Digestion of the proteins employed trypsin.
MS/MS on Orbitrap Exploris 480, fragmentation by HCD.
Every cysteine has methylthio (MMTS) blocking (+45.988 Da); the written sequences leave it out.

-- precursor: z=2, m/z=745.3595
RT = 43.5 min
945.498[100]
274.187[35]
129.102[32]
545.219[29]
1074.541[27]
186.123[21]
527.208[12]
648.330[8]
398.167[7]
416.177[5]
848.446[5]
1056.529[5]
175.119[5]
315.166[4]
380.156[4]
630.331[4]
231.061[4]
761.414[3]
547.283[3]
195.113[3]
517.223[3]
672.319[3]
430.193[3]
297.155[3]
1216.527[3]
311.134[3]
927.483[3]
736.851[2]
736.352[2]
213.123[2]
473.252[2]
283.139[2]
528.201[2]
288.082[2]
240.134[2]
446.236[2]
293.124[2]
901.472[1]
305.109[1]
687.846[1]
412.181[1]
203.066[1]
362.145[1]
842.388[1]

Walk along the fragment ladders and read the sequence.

The precursor ion (m/z 745.3595, charge 2+) has a neutral mass of 1488.704 Da.

y ions: C-terminus first, starting mass water plus a proton (19.018):
y1 175.119: +156.101 = R
y2 274.187: +99.068 = V
y4 446.236: +172.049 = possibly D + G (order not shown)
y5 547.283: +101.047 = T
y6 648.330: +101.047 = T
y7 761.414: +113.084 = L/I
y8 848.446: +87.032 = S
y9 945.498: +97.052 = P
y10 1074.541: +129.043 = E
From the end of the y ladder to the whole peptide (MH+): 415.17 = an open gap

We read the b series from the N-terminus, starting from a proton (1.007):
b2 231.061: +230.054 = a gap consistent with D + D
b3 288.082: +57.021 = G
b4 416.177: +128.095 = K
b5 545.219: +129.042 = E
b 842.388: +297.169 = an open gap
b 1216.527: +374.139 = an open gap
Last b ion to whole peptide (MH+, less water): 255.17 = possibly R + V (order not shown)

These singly charged ions give only part of the sequence: <gap 230.054>GKEPSLTT<gap 172.049>VR. Each L may be isoleucine.

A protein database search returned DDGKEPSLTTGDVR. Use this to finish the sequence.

230.054: DD, 230.054 by calculation
172.049: GD, 172.048 by calculation
The peptide's calculated mass is 1488.706 Da.

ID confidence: almost certain, 99%
Fragment ions:
  175.119 y1
  274.187 y2
  446.236 y4
  547.283 y5
  648.330 y6
  761.414 y7
  848.446 y8
  945.498 y9
  473.252 y9²⁺
  1074.541 y10
  630.331 y12²⁺
  687.846 y13²⁺
  231.061 b2
  288.082 b3
  416.177 b4
  545.219 b5
  842.388 b8
  1216.527 b12
  927.483 y9-H2O
  1056.529 y10-H2O
  398.167 b4-H2O
  527.208 b5-H2O
  203.066 a2
  517.223 a5
  736.352 precursor-H2O²⁺
  736.851 precursor-NH3²⁺
  186.123 internal GK
  297.155 internal GKE-H2O
  315.166 internal GKE
  430.193 internal DGKE